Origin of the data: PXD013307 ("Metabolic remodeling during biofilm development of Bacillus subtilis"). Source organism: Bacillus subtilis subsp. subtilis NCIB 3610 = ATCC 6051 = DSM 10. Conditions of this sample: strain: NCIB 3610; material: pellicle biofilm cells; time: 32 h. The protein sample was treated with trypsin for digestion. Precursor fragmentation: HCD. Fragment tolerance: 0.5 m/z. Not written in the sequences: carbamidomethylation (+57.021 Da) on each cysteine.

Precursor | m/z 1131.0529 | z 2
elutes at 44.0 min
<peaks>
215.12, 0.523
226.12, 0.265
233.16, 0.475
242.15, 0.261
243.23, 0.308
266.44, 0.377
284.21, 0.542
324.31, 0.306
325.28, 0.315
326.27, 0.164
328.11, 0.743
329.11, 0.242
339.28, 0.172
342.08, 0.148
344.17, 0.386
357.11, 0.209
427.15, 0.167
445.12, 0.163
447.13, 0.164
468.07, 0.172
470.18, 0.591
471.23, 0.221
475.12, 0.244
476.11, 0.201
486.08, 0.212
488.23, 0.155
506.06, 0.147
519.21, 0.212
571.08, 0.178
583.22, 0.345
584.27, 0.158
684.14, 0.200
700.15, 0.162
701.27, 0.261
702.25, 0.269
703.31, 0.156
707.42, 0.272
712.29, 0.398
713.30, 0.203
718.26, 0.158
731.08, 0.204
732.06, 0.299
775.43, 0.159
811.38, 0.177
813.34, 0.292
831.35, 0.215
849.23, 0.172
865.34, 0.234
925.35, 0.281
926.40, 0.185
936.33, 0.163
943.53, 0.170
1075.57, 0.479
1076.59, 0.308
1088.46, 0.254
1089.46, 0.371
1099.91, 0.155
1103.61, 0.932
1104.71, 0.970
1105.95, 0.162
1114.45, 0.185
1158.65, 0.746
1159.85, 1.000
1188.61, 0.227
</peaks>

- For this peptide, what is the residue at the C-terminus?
  Lysine (K)

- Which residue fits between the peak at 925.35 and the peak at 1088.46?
  With a residue mass of 163.06, tyrosine (Y) matches the gap of 163.11.

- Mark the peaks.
  328.11 = b3-18, 470.18 = y3, 284.21 = y2, 215.12 = b2-18, 233.16 = b2, 712.29 = y5, 583.22 = y4, 925.35 = y7, 702.25 = b7-18, 1088.46 = y8, 475.12 = b4, 471.23 = y3 13C, 831.35 = b8-18, 713.30 = y5 13C, 926.40 = y7 13C, 811.38 = y6, 849.23 = b8, 447.13 = a4, 584.27 = y4 13C, 703.31 = b7-18 13C

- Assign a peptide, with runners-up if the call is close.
  MTIETGSEPQVYNVEIWHK (99%)

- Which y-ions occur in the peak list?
  y2, y3, y4, y5, y6, y7 and y8.

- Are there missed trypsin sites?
  No missed cleavages.

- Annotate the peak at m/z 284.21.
  m/z 284.21 corresponds to y2, i.e. the last 2 residues (HK), charge 1+.